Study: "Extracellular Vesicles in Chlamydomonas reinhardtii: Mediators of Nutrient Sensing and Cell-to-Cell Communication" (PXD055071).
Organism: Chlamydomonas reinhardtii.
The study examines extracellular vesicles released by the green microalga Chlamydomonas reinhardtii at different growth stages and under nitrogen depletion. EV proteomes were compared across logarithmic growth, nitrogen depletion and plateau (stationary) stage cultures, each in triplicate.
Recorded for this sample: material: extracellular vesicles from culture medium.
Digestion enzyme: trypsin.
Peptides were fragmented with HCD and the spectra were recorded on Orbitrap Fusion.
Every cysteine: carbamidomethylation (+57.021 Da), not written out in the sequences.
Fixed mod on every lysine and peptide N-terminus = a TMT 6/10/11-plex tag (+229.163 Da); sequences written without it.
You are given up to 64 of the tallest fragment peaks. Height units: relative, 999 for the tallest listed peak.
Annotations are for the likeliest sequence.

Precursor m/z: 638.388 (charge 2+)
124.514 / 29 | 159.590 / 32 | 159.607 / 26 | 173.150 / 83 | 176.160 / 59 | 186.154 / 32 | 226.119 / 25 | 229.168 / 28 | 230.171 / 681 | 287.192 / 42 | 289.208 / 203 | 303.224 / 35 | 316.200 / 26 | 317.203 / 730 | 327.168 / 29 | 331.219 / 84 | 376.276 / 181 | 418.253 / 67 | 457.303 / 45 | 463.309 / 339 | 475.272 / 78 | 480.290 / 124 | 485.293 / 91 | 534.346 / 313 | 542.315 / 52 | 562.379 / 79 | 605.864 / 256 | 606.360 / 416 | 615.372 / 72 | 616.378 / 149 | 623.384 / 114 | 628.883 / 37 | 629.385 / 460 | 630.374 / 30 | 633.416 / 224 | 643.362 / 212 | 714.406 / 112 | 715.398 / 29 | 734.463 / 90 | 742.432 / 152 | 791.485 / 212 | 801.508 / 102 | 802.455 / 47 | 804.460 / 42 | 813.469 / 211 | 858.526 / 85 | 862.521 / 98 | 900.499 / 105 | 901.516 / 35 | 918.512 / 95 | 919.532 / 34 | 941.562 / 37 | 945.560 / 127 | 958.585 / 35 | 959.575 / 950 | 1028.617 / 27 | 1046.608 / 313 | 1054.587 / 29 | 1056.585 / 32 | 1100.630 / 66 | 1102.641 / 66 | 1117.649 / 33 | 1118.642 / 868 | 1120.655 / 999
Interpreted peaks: 376.28 = y_1 | 463.31 = y_2 | 562.38 = y_3 | 633.42 = y_4 | 801.51 = y_6 | 858.53 = y_7 | 945.56 = y_8 | 331.22 = b_1 | 418.25 = b_2 | 475.27 = b_3 | 643.36 = b_5 | 714.41 = b_6 | 813.47 = b_7 | 900.50 = b_8 | 303.22 = a_1 | 615.37 = a_5 | 629.39 = precursor-H2O 2+ | 226.12 = internal GPA | 230.17 = cleaved tag
Possible peptides:
* TSGPAAVSK 99%
Bond coverage: 7 of 8; Neutral mass: 1274.761 Da